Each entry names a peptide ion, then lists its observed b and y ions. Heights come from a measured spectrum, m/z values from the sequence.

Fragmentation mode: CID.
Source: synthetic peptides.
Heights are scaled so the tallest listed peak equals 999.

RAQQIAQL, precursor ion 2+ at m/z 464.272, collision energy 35
242.635	130	b4++
260.160	200	y2
299.177	110	b5++
331.198	170	y3
334.696	719	b6++
356.204	40	b3
398.725	999	b7++
444.282	50	y4
484.263	100	b4
572.340	30	y5
597.347	490	b5
668.384	460	b6
796.442	190	b7

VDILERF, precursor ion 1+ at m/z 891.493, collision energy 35
322.187	40	y2
328.187	20	b3
677.398	999	y5
726.414	100	b6

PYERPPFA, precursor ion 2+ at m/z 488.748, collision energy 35
261.123	250	b2
322.164	40	b5++
334.176	20	y3
358.690	40	y6++
370.690	80	b6++
390.166	110	b3
431.229	250	y4
440.222	20	y7++
444.224	539	b7++
546.267	190	b4
587.330	230	y5
643.320	20	b5
716.373	999	y6
879.436	380	y7
887.441	30	b7

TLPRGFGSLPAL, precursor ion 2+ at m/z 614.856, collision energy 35
215.139	30	b2
300.192	430	y3
413.276	50	y4
465.264	10	b9++
468.293	20	b4
500.308	30	y5
507.790	919	y10++
513.790	80	b10++
525.314	20	b5
549.309	270	b11++
557.329	30	y6
564.332	10	y11++
672.383	40	b6
729.404	20	b7
761.419	10	y8
816.436	60	b8
929.520	999	b9
1014.573	240	y10
1097.610	10	b11

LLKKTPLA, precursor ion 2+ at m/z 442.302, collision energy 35
203.139	30	y2
227.175	310	b2
242.186	20	b4++
300.192	120	y3
329.218	350	y6++
341.237	60	b6++
355.270	20	b3
385.760	529	y7++
397.779	749	b7++
401.239	70	y4
483.365	40	b4
529.334	260	y5
584.413	110	b5
657.429	999	y6
681.466	90	b6
770.513	70	y7

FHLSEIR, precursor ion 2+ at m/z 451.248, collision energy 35
175.119	20	y1
285.135	699	b2
288.203	290	y2
377.714	420	y6++
398.219	230	b3
417.246	20	y3
485.251	10	b4
504.278	330	y4
614.293	160	b5
617.362	999	y5
727.377	20	b6

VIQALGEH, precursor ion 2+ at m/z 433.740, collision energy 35
156.077	20	y1
213.160	410	b2
285.119	20	y2
327.664	320	y6++
341.218	270	b3
342.141	360	y3
384.206	100	y7++
412.255	140	b4
455.225	150	y4
525.340	210	b5
526.262	490	y5
582.361	20	b6
654.321	999	y6
767.405	20	y7

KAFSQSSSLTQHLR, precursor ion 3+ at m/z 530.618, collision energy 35
175.119	60	y1
200.139	20	b2
213.135	40	y3++
277.164	20	y4++
288.203	140	y2
325.169	20	b6++
327.688	150	y5++
347.208	40	b3
368.685	10	b7++
384.230	70	y6++
412.201	40	b8++
425.262	340	y3
427.746	120	y7++
434.240	40	b4
468.743	20	b9++
471.262	70	y8++
514.778	160	y9++
519.267	440	b10++
553.320	340	y4
562.298	40	b5
578.807	40	y10++
583.296	30	b11++
622.323	240	y11++
649.330	60	b6
651.826	90	b12++
654.368	589	y5
695.857	410	y12++
708.367	110	b13++
731.376	999	y13++
736.362	80	b7
767.452	140	y6
823.394	160	b8
854.484	90	y7
936.479	90	b9
941.516	50	y8
1028.548	60	y9
1037.526	20	b10
1165.585	20	b11

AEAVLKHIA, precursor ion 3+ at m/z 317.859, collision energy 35
201.087	220	b2
203.139	20	y2
272.124	10	b3
291.192	20	y5++
306.689	30	b6++
340.726	40	y6++
375.219	40	b7++
376.245	999	y7++
431.761	140	b8++
440.766	569	y8++
581.377	20	y5

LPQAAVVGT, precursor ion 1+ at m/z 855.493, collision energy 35
339.203	20	b3
410.240	20	b4
481.277	120	b5
580.345	639	b6
645.357	20	y7
679.414	999	b7
736.435	410	b8
742.409	80	y8

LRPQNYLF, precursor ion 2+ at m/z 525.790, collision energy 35
166.086	210	y1
270.192	110	b2
279.170	100	y2
386.709	170	b6++
442.234	130	y3
443.251	999	b7++
469.248	40	y7++
495.304	40	b4
609.347	20	b5
772.410	200	b6
781.388	190	y6
885.494	310	b7

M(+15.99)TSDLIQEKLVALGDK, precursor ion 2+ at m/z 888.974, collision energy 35
319.161	143	y3
432.245	357	y4
451.149	143	b4
503.282	642	y5
531.760	143	b9++
564.233	143	b5
588.302	71	b10++
602.351	428	y6
637.837	143	b11++
663.903	285	y12++
673.355	143	b12++
677.317	214	b6
715.435	500	y7
721.417	285	y13++
729.897	285	b13++
758.408	428	b14++
764.933	357	y14++
805.376	285	b7
815.457	500	y15++
843.530	999	y8
934.419	214	b8
972.572	500	y9
1062.514	214	b9
1100.631	571	y10
1175.598	285	b10
1213.715	571	y11
1274.666	642	b11
1326.799	428	y12
1345.703	214	b12
1458.787	285	b13
1515.809	71	b14
1630.836	143	b15

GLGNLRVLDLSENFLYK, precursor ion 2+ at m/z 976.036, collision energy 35
310.176	70	y2
423.260	60	y3
570.329	50	y4
611.362	70	b6
634.354	20	b12++
684.372	110	y5
691.375	60	b13++
710.431	40	b7
748.909	10	y12++
764.910	180	b14++
805.451	40	y13++
813.414	40	y6
821.452	50	b15++
823.515	170	b8
862.473	20	y14++
890.983	60	y15++
900.446	140	y7
902.983	50	b16++
938.542	999	b9
947.525	60	y16++
1013.530	639	y8
1051.626	200	b10
1128.557	90	y9
1138.658	70	b11
1241.641	40	y10
1267.700	230	b12
1340.710	40	y11
1381.743	110	b13
1496.811	10	y12
1528.812	150	b14
1609.895	10	y13
1641.896	400	b15
1804.959	100	b16

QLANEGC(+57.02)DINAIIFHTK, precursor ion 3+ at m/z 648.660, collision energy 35
242.150	41	b2
248.160	61	y2
313.187	41	b3
323.190	61	y5++
379.732	102	y6++
385.219	122	y3
415.250	61	y7++
427.230	61	b4
472.272	204	y8++
528.814	122	y9++
532.288	408	y4
586.327	102	y10++
613.294	41	b6
666.342	102	y11++
694.853	979	y12++
758.456	367	y6
759.375	795	y13++
816.396	550	y14++
829.493	184	y7
848.909	61	b15++
851.914	999	y15++
888.352	41	b8
899.433	61	b16++
908.457	61	y16++
943.536	306	y8
1186.516	20	b11